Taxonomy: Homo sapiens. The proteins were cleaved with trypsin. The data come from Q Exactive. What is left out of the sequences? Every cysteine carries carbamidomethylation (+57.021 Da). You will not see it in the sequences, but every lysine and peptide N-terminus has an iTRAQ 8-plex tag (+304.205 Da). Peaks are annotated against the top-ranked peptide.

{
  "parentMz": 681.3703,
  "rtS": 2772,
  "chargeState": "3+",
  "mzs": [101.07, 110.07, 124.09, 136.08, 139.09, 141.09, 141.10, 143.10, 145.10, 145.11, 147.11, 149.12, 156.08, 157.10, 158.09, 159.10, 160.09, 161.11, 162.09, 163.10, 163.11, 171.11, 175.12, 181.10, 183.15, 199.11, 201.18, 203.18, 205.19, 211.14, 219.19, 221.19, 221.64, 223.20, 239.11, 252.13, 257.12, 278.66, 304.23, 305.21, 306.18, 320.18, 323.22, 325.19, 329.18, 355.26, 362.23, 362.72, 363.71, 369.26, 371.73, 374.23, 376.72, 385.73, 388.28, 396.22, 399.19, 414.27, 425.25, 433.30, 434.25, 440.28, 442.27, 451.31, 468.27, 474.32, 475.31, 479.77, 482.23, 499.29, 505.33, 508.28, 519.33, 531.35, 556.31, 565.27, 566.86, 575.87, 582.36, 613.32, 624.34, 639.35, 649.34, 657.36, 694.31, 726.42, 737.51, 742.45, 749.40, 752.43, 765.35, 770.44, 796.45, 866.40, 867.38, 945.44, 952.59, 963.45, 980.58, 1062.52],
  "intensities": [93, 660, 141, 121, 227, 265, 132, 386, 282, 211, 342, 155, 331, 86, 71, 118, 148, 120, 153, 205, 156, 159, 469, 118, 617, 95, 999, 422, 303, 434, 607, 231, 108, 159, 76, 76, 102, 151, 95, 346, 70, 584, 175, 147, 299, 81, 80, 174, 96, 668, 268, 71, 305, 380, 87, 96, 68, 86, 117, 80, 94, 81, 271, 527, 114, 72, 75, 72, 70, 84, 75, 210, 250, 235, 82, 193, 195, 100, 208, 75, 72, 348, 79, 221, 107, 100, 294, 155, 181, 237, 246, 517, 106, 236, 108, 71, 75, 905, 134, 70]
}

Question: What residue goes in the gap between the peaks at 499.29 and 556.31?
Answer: They sit 57.02 apart, and that matches glycine (G) (residue mass 57.02).

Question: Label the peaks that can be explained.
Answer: y1 +R (175.12), y4 +FQD (565.27), y5 +E (694.31), y6 +A (765.35), y7 +T (866.40), y8 +P (963.45), y8++ (482.23), y9 +V (1062.52), b1 +H (442.27), b1++ (221.64), b2 +G (499.29), b3 +G (556.31), b3++ (278.66), b4 +T (657.36), b4++ (329.18), b5 +I (770.44), b5++ (385.73), b6++ +P (434.25), b7 +I (980.58), y1-NH3 (158.09), y8-H2O (945.44), b4-H2O (639.35), b4-H2O++ (320.18), b5-H2O (752.43), b5-H2O++ (376.72), b6-H2O++ (425.25), a1 (414.27), a5 (742.45), a7 (952.59), internal PTAE (399.19), imm. Q (101.07), imm. H (110.07), intact tag (305.21)

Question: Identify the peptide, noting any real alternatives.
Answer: HGGTIPIVPTAEFQDR
Match probability: 99%

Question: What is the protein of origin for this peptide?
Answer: Glutamate dehydrogenase 1, mitochondrial (GLUD1, P00367), residues 481 to 496.

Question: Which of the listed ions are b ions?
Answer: b1, b2, b3, b4, b5, b6 and b7.

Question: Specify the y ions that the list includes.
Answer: y1, y4, y5, y6, y7, y8 and y9.

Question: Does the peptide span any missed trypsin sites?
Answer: No missed sites.